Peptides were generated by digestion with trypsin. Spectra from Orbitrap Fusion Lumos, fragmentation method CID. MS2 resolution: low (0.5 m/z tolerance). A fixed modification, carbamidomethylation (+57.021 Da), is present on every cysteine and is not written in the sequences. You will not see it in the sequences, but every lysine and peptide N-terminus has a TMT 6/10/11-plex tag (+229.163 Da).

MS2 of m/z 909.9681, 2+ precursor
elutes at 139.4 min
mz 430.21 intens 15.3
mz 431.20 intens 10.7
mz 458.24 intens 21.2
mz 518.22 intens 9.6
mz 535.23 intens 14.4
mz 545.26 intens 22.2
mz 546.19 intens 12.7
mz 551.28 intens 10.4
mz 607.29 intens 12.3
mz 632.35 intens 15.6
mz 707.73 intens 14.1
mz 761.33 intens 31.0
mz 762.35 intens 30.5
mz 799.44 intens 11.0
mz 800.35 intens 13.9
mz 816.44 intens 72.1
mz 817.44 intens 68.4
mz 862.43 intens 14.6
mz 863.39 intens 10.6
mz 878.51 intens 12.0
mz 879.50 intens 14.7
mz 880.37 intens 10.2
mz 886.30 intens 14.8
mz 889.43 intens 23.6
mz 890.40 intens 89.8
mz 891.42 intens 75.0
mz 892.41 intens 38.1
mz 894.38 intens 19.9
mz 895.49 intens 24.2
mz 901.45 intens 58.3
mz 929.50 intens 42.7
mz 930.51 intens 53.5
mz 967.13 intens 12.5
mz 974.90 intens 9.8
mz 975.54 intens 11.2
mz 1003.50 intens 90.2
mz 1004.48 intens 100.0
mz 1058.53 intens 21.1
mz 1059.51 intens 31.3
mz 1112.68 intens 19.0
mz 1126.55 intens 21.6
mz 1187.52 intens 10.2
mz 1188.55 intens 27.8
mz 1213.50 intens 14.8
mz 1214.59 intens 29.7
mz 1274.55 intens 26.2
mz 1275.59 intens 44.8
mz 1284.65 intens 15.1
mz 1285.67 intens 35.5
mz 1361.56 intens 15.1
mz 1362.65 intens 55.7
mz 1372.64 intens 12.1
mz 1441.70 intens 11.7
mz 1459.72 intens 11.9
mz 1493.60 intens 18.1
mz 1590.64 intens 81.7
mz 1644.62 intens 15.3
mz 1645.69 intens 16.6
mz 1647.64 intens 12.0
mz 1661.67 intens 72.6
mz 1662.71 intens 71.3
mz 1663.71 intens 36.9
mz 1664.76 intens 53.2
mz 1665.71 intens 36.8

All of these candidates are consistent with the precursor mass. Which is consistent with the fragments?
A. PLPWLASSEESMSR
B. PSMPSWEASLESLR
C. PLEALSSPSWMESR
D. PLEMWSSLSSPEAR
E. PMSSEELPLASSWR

E, that is, PMSSEELPLASSWR.

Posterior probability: 99%
Matched peaks: b7 at 1003.50 | b6 at 890.40 | y7 at 816.44 | y8 at 929.50 | b5 at 761.33 | y11 at 1274.55 | b3 at 545.26 | b2 at 458.24 | y9 at 1058.53 | b4 at 632.35 | a2 or y3-H2O at 430.21 | b10 at 1284.65 | y12 at 1361.56 | b9 at 1213.50 | a6 at 862.43 | y4 at 535.23 | y7-NH3 at 799.44 | y10 at 1187.52 | y4-NH3 at 518.22